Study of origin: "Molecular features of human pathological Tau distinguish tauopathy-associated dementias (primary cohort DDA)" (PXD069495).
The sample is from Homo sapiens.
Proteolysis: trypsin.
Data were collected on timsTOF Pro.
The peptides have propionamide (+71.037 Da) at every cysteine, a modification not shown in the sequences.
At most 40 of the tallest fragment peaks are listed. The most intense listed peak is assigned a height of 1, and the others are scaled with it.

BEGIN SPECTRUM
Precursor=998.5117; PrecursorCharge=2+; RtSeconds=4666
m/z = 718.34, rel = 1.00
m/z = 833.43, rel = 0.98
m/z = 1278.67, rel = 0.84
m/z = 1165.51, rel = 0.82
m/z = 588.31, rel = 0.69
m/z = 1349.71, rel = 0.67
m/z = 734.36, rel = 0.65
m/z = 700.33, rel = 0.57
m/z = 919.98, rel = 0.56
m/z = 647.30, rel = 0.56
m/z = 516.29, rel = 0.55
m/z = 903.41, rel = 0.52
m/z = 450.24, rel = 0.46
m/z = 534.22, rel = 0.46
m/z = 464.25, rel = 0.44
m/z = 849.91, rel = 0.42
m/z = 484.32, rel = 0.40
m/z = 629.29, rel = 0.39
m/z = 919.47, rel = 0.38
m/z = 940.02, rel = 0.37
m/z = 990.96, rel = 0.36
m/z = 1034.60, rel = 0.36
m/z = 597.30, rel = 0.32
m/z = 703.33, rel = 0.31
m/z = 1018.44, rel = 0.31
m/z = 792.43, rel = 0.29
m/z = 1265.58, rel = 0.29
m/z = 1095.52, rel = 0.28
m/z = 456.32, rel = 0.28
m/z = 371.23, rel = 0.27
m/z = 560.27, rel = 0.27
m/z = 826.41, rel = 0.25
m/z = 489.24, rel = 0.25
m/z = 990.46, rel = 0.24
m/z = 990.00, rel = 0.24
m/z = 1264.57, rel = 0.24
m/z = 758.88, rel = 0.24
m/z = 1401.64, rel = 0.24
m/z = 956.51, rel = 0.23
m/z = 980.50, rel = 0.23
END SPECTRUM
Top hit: GTPDYIAPEIIAYQPYGK
Confidence: fairly high
Mods: none
Chemical formula: C94H138N20O28
Error: +5.0 ppm
Explained intensity: 40%
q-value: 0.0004
Observed mass: 1995.009 Da
Cleavage: one end was not made by the enzyme
Order taken from the database: G1-T2, P3-Y5, P8-I11, A12-Q14, P15-K18
Ion assignments: 464.25 is y(4)+, 826.41 is y(7)+, 1278.67 is y(11)+, 1349.71 is y(12)+, 919.47 is y(16)++, 534.22 is b(5)+, 647.30 is b(6)+, 718.34 is b(7)+, 629.29 is b(6)-H2O+, 700.33 is b(7)-H2O+, 990.00 is precursor-NH3++, 489.24 is internal-PDYI, 560.27 is internal-PDYIA, 919.98 is y(16)++ isotope